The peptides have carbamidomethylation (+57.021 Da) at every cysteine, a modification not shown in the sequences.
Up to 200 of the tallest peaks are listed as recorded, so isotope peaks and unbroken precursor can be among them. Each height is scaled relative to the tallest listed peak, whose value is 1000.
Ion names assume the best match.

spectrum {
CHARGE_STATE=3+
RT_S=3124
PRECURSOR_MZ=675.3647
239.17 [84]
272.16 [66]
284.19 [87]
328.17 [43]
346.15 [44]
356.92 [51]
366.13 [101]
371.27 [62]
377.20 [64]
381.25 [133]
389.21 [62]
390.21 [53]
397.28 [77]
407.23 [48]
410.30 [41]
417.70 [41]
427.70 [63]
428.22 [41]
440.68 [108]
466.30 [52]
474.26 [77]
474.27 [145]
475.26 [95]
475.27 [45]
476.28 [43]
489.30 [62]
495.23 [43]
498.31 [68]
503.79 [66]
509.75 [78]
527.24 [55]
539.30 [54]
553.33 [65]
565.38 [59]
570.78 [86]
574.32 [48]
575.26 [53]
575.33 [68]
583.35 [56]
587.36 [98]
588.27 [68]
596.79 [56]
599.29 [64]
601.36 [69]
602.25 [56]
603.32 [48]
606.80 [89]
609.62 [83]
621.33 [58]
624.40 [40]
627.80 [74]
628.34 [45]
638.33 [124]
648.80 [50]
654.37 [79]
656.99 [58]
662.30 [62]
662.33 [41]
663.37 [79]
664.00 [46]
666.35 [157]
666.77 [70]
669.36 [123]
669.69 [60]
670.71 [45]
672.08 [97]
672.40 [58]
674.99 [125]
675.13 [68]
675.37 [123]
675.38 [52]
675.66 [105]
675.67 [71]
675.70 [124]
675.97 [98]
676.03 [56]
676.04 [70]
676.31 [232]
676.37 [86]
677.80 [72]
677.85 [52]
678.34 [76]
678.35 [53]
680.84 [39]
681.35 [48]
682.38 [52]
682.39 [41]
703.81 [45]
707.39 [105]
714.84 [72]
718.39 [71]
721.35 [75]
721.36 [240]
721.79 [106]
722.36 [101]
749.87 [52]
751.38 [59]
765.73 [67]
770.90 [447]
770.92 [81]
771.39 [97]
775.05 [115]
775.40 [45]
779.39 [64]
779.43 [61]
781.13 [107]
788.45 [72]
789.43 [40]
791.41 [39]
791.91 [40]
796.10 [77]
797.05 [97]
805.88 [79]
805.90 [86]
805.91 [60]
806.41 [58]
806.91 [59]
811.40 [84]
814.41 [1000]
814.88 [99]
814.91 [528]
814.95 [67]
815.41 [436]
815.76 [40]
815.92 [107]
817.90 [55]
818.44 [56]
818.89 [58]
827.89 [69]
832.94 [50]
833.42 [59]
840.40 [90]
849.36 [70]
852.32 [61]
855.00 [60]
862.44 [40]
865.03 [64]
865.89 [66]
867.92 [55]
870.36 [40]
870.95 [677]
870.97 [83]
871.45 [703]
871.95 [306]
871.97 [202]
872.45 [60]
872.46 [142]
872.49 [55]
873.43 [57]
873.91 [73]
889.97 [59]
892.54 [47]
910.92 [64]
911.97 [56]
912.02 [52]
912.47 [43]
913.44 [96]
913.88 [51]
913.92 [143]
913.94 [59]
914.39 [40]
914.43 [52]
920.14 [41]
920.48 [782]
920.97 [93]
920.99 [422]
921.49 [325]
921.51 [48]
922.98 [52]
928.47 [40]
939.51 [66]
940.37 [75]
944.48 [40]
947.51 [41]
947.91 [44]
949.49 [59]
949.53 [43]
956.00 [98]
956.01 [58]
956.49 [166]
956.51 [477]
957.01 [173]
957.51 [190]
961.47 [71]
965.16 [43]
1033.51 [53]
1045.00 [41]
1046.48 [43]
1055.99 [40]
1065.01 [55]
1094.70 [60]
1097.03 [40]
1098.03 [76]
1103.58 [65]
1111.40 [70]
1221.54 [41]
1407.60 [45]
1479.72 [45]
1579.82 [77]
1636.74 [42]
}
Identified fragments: [(603.32, "y5"), (417.70, "y7^2+ +CA"), (947.51, "y8 +L"), (1103.58, "y10 +GV"), (677.85, "y13^2+ +GGH"), (721.36, "y14^2+ +S"), (770.90, "y15^2+ +V"), (814.41, "y16^2+ +S"), (870.95, "y17^2+ +L"), (920.48, "y18^2+ +V"), (956.00, "y19^2+ +A"), (397.28, "b4"), (921.51, "b10"), (539.30, "b12^2+ +GV"), (939.51, "b19^2+"), (805.90, "y16-17^2+"), (862.44, "y17-17^2+"), (911.97, "y18-17^2+"), (466.30, "b5-18"), (565.38, "b6-18"), (669.36, "p-18^3+"), (675.37, "p^3+"), (669.69, "p-18^3+ isotope"), (678.35, "y13^2+ isotope"), (814.91, "y16^2+ isotope"), (815.41, "y16^2+ 2nd isotope"), (815.92, "y16^2+ 3rd isotope"), (871.45, "y17^2+ isotope"), (871.95, "y17^2+ 2nd isotope"), (872.45, "y17^2+ 3rd isotope"), (912.47, "y18-17^2+ isotope"), (920.99, "y18^2+ isotope")]
Peptide candidates: {"IAVLSVSGGHGVLCADLLDK": "90%"}
Modifications: only the fixed ones
Formula: C88H150N24O28S
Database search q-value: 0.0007
Precursor neutral mass: 2023.072 Da
Order taken from the database: G8-H10, G11-V12, C14-A15, D16-D19

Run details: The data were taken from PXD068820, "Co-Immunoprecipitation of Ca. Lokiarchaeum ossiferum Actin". The sample derives from Candidatus Lokiarchaeum ossiferum. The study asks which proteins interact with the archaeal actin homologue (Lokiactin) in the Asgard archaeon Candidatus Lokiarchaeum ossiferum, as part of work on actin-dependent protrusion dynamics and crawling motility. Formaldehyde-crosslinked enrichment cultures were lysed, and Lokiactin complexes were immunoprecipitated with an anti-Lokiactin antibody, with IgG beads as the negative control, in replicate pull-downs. Mild formaldehyde crosslinking, detergent lysis, anti-Lokiactin or IgG magnetic-bead IP; on-bead LysC/trypsin digestion, C18 StageTips; nanoLC (Aurora C18, 60 min gradient) on timsTOF HT in DDA-PASEF mode; FragPipe label-free quantification. Recorded for this sample: material: formaldehyde-crosslinked cell lysate; treatment: anti-Lokiactin antibody pull-down; extract: immunoprecipitation, on-bead digest. For digestion, trypsin was used. Mass spectrometer used: timsTOF HT.